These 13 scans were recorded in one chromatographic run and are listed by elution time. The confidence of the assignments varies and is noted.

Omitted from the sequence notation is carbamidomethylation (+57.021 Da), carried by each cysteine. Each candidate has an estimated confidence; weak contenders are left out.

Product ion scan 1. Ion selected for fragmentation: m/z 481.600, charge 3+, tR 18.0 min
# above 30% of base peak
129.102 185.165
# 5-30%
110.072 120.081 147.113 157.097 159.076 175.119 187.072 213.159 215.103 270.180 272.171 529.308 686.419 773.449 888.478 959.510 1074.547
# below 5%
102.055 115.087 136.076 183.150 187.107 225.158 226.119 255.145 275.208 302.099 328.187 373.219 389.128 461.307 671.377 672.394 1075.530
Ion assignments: 129.10 [a2+] | 147.11 [y1+] | 157.10 [b2+] | 159.08 [DA-CO internal] | 185.17 [VL-CO internal] | 187.07 [DA internal] | 187.11 [SV internal] | 213.16 [VL internal] | 215.10 [VD internal] | 226.12 [PQ internal] | 270.18 [b3+] | 275.21 [y2+] | 302.10 [DAD internal] | 328.19 [LVD internal] | 389.13 [DADS internal] | 461.31 [y4+] | 686.42 [y6+] | 773.45 [y7+] | 888.48 [y8+] | 959.51 [y9+] | 1074.55 [y10+]
Candidate: GVLVDADSPQSVKK
Confidence in the match: secure, 99%
Mods: none; Formula: C62H107N17O22; Stretches of unproven order: G1-V2, P9-Q10, S11-V12

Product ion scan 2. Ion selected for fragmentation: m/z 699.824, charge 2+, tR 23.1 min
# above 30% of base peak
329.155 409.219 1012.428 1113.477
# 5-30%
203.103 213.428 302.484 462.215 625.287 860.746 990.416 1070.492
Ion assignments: 329.16 [b3+] | 409.22 [y3+] | 990.42 [b10+] | 1070.49 [y10+]
Candidate: RGDIGSTMGDYAR
Confidence in the match: uncertain, 60%

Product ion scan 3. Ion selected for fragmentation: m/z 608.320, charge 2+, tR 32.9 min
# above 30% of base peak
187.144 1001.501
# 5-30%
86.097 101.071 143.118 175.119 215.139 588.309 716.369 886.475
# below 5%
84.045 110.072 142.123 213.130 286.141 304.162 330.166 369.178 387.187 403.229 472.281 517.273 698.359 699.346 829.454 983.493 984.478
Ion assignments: 84.05 [imm(E-H2O)] | 86.10 [imm(L/I)] | 101.07 [imm(Q)] | 175.12 [y1+] | 187.14 [a2+] | 215.14 [b2+] | 286.14 [IDG internal] | 304.16 [y2+] | 330.17 [b3+] | 369.18 [b4-H2O+] | 387.19 [b4+] | 403.23 [y3+] | 517.27 [y4+] | 588.31 [y5+] | 698.36 [y6-H2O+] | 699.35 [y6-NH3+] | 716.37 [y6+] | 829.45 [y7+] | 886.48 [y8+] | 983.49 [y9-H2O+] | 984.48 [y9-NH3+] | 1001.50 [y9+]
Candidate: TIDGLQANVER
Confidence in the match: probable, 95%
Mods: none; Formula: C50H86N16O19; Stretches of unproven order: T1-I2

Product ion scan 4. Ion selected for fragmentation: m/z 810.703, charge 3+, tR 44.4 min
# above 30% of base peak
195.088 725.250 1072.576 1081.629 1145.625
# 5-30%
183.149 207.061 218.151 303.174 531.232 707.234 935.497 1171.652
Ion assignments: 195.09 [b2+] | 218.15 [y2+] | 707.23 [b7-H2O+] | 725.25 [b7+] | 935.50 [y8+] | 1081.63 [y10-CH4SO+] | 1145.63 [y10+]
Candidate: GHNEGDDPSM(ox)TQPLM(ox)TNLIEAK
Confidence in the match: uncertain, 60%

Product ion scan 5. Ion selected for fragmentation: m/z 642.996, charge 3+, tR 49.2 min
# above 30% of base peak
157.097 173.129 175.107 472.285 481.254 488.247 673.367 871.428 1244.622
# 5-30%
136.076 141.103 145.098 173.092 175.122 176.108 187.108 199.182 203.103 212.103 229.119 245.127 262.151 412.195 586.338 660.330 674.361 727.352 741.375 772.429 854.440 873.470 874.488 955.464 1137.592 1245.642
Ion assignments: 136.08 [imm(Y)] | 175.11 [a2+] | 175.12 [y1+] | 203.10 [b2+] | 245.13 [y2-NH3+] | 262.15 [y2+] | 481.25 [PFVH internal] | 488.25 [y4+] | 660.33 [y6+] | 741.38 [PFVHPY internal] | 871.43 [y8+] | 1244.62 [y11+]
Candidate: TTPFVHPYIPNTAPESR
Confidence in the match: probable, 90%
Mods: none; Formula: C88H131N23O26; Stretches of unproven order: P3-H6, P7-I9, P10-N11, T12-A13, P14-E15
Further peaks fit a co-eluting peptide: FTGHQGVLDVTVSNPSIR [z=3] - 472.29 [y4+] | 673.37 [y6+] | 727.35 [b7+] | 772.43 [y7+] | 955.46 [b9+]

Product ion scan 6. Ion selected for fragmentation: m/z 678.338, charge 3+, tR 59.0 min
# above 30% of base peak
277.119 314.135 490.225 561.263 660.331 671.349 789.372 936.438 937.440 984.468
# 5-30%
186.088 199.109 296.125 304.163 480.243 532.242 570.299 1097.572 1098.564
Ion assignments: 199.11 [TP internal] | 277.12 [FE internal] | 296.13 [PTD-H2O internal] | 304.16 [y2+] | 314.14 [PTD internal] | 490.23 [y4+] | 561.26 [y5+] | 570.30 [b6+] | 660.33 [y6+] | 671.35 [b7+] | 789.37 [y7+] | 936.44 [y8+] | 937.44 [y8+ 13C] | 984.47 [b10+] | 1097.57 [b11+]
Candidate: RAAAAETPTDIFEVAGERE
Confidence in the match: secure, 99%
Mods: none; Formula: C86H137N25O32; Stretches of unproven order: R1-E6, P8-D10, G16-E17, R18-E19

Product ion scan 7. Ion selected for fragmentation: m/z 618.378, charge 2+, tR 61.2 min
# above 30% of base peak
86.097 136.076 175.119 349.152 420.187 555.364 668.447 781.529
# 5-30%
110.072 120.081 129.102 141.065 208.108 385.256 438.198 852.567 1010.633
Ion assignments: 86.10 [imm(L/I)] | 175.12 [y1+] | 208.11 [b2-H2O+] | 385.26 [y3+] | 438.20 [b5-NH3+] | 555.36 [y5+] | 668.45 [y6+] | 781.53 [y7+] | 852.57 [y8+] | 1010.63 [y10+]
Candidate: QPGTAIIAVPLR
Confidence in the match: secure, 99%
Mods: none; Formula: C56H98N16O15; Stretches of unproven order: Q1-P2, G3-T4, A8-V9, P10-L11

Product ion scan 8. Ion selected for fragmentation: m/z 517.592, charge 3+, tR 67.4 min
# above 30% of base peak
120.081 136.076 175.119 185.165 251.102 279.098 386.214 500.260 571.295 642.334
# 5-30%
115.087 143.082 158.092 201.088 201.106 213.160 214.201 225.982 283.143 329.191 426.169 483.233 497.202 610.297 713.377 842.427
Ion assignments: 115.09 [AA-CO internal] | 120.08 [imm(F)] | 136.08 [imm(Y)] | 143.08 [AA internal] | 158.09 [y1-NH3+] | 175.12 [y1+] | 185.17 [a2+] | 201.09 [AE internal] | 213.16 [b2+] | 251.10 [DY-CO internal] | 279.10 [DY internal] | 329.19 [y3+] | 386.21 [y4+] | 426.17 [DYF internal] | 483.23 [y5-NH3+] | 497.20 [DYFA internal] | 500.26 [y5+] | 571.30 [y6+] | 642.33 [y7+] | 713.38 [y8+]
Candidate: VLDYFAEAAANGPGR
Confidence in the match: secure, 99%
Mods: none; Formula: C69H103N19O22; Stretches of unproven order: V1-L2, D3-E7, P13-G14

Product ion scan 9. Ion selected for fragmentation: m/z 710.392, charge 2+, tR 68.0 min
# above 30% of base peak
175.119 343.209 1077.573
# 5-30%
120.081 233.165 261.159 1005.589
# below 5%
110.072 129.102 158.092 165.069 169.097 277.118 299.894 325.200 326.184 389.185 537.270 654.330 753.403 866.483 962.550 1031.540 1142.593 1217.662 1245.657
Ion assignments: 120.08 [imm(F)] | 158.09 [y1-NH3+] | 169.10 [PA internal] | 175.12 [y1+] | 233.17 [a2+] | 261.16 [b2+] | 277.12 [FE internal] | 325.20 [y3-H2O+] | 326.18 [y3-NH3+] | 343.21 [y3+] | 537.27 [b4+] | 654.33 [y6-NH3+] | 753.40 [y7-NH3+] | 866.48 [y8-NH3+] | 962.55 [b8+] | 1077.57 [b9+] | 1142.59 [y10-NH3+] | 1217.66 [a11+] | 1245.66 [b11+]
Candidate: FIFELVGRDPAR
Confidence in the match: probable, 90%
Mods: none; Formula: C66H102N18O17; Stretches of unproven order: F1-I2, F3-E4, L5-R8, P10-A11

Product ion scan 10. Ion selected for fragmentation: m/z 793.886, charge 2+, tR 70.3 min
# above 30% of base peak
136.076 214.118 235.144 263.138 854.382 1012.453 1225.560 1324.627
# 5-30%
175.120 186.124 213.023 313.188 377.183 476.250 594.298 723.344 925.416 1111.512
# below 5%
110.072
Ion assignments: 136.08 [imm(Y)] | 175.12 [y1+] | 186.12 [VN-CO internal] | 214.12 [VN internal] | 235.14 [a2+] | 263.14 [b2+] | 313.19 [VVN internal] | 476.25 [b4+] | 594.30 [y5+] | 723.34 [y6+] | 854.38 [y7+] | 925.42 [y8+] | 1012.45 [y9+] | 1111.51 [y10+] | 1225.56 [y11+] | 1324.63 [y12+]
Candidate: YVVNVSAMEGQFSR
Confidence in the match: secure, 99%
Mods: none; Formula: C69H107N19O22S; Stretches of unproven order: Y1-V2, G10-S13

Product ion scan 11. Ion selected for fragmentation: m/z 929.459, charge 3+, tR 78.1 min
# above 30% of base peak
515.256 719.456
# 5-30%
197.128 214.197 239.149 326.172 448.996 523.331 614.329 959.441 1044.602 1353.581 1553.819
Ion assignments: 197.13 [PV internal] | 239.15 [b2-NH3+] | 326.17 [PVE internal] | 515.26 [y4+] | 523.33 [b5+] | 614.33 [y5+] | 719.46 [b7+] | 959.44 [y8+] | 1044.60 [b10+]
Candidate: VRPGIPVPVELNYDDYTEDVPENR
Confidence in the match: probable, 90%
Mods: none; Formula: C123H188N32O42; Stretches of unproven order: V1-I5, P6-V7, P8-E10, L11-Y16, T17-D19, P21-R24

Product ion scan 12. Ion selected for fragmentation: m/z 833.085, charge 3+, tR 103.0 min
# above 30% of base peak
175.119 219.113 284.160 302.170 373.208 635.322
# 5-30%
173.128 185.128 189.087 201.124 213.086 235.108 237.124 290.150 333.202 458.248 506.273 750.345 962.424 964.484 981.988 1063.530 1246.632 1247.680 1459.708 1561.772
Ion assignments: 173.13 [TV-CO internal] | 175.12 [y1+] | 185.13 [LA internal] | 189.09 [b2+] | 201.12 [TV internal] | 213.09 [PD internal] | 219.11 [AF internal] | 235.11 [AY internal] | 284.16 [b3-H2O+] | 290.15 [AFA internal] | 302.17 [b3+] | 373.21 [b4+] | 506.27 [y4+] | 635.32 [y5+] | 750.35 [y6+] | 962.42 [y8+]
Candidate: STLAYAFAAALIADRPDDETVMR
Confidence in the match: probable, 90%
Mods: none; Formula: C109H173N29O36S; Stretches of unproven order: S1-T2, Y5-R15, P16-D17, T20-M22

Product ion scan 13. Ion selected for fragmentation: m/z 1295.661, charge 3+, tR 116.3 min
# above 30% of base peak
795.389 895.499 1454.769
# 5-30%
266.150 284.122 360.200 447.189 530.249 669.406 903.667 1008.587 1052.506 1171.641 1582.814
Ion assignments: 266.15 [PPA internal] | 284.12 [PGE internal] | 360.20 [y3+] | 447.19 [PGEY internal] | 530.25 [b5+] | 669.41 [y6+] | 795.39 [b8+] | 895.50 [y8+] | 1008.59 [y9+] | 1171.64 [y10+] | 1454.77 [y13+] | 1582.81 [y14+]
Candidate: AIETDPPAPGATEQVQQLEDVLQPGEYLPEPLVGQR
Confidence in the match: probable, 90%
Mods: none; Formula: C171H270N44O59; Stretches of unproven order: A1-D5, P6-A8, P9-L22, P24-E26, P29-E30, P31-V33, G34-R36

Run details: organism=Microbacterium sp. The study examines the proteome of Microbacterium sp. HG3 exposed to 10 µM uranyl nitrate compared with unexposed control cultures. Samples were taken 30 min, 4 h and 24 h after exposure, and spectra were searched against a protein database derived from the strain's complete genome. The sample: strain: HG3. Cleavage enzyme: trypsin. Data acquired on Q Exactive HF.